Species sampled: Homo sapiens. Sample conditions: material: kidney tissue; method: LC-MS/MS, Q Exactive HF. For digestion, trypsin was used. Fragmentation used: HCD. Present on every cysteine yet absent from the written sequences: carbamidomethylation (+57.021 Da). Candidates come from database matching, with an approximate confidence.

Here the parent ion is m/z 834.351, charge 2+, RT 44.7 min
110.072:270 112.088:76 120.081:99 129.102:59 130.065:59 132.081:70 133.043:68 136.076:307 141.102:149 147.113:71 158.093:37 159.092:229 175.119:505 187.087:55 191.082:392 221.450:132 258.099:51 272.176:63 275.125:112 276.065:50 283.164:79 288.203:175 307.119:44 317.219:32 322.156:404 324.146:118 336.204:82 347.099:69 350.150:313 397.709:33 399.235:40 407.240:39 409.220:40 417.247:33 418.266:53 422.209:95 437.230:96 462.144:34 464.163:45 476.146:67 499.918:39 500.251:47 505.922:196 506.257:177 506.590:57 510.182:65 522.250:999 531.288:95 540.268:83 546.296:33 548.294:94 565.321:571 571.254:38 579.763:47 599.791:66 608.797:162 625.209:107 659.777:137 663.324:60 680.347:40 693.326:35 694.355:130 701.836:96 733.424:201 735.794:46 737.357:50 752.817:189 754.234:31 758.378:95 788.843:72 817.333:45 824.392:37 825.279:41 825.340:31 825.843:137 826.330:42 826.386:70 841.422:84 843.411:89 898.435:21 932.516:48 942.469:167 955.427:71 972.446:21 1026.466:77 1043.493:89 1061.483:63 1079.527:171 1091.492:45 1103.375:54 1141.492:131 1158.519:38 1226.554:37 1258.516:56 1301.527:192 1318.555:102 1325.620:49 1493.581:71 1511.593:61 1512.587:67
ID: YWCDAEYDAYRR (near certain, 99%)
Chemical formula: C74H98N20O23S
Annotation:
imm(R-NH3): 112.088
imm(C(cam)): 133.043
imm(Y): 136.076
y1-NH3: 158.093
imm(W): 159.092
y1: 175.119
CD internal: 276.065
a2: 322.156
b2: 350.150
y6^2: 422.209
WCD internal: 462.144
CDAE internal: 476.146
b3: 510.182
y8^2: 522.250
y4-NH3: 548.294
y4: 565.321
y9-NH3^2: 571.254
y9^2: 579.763
b4: 625.209
y10^2: 659.777
y5-NH3: 663.324
y5: 680.347
y11^2: 752.817
parent-H2O^2: 825.340
parent-NH3^2: 825.843
y6-NH3: 826.386
y6: 843.411
y7-NH3: 955.427
y7: 972.446
y8-NH3: 1026.466
y8: 1043.493
b8: 1103.375
y9-NH3: 1141.492
y9: 1158.519
y10-NH3: 1301.527
y10: 1318.555
b11: 1493.581